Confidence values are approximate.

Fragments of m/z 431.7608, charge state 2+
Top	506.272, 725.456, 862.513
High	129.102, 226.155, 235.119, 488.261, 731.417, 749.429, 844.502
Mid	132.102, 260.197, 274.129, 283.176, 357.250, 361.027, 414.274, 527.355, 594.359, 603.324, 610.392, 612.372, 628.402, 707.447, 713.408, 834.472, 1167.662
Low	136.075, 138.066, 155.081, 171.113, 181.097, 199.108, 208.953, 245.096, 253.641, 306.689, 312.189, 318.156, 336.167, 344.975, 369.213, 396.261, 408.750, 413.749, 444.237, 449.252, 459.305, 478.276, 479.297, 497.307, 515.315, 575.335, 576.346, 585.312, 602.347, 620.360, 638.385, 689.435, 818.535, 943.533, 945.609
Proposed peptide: HPTLGPKI 0.99
Mods: none
Molecular formula: C40H67N11O10
Calculated mass: 861.5072 Da
Intensity explained: 75%
Bond coverage: 7 of 7
Protein match: GATOR1 complex protein NPRL2 (NPRL2, Q8WTW4)
Location: 16-23
Residues the ladder does not order: none
Annotation: 725.456 is y7+, 506.272 is b5+, 862.513 is p+, 235.119 is b2+, 488.261 is b5-H2O+, 226.155 is PK internal, 731.417 is b7+, 628.402 is y6+, 713.408 is b7-H2O+, 414.274 is y4+, 594.359 is PTLGPK internal, 527.355 is y5+, 283.176 is GPK internal, 357.250 is y3+, 603.324 is b6+, 707.447 is y7-H2O+, 610.392 is y6-H2O+, 132.102 is y1+, 260.197 is y2+, 369.213 is PTLG internal, 478.276 is a5+, 449.252 is b4+, 199.108 is PT internal, 396.261 is y4-H2O+, 585.312 is b6-H2O+, 155.081 is GP internal, 171.113 is LG internal, 181.097 is PT-H2O internal, 336.167 is b3+, 253.641 is b5++, 312.189 is PTL internal, 318.156 is b3-H2O+

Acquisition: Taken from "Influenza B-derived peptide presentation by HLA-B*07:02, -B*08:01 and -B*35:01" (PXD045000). Species sampled: Homo sapiens. Sample details: strain: C1R.B*07:02; material: B-lymphoblastoid cells; genotype: transfected with HLA-B*07:02; treatment: uninfected; extract: HLA class I peptides immunopurified with W6/32 antibody; fraction: pool 3. Sample preparation did not include digestion with a protease. The instrument was Q Exactive.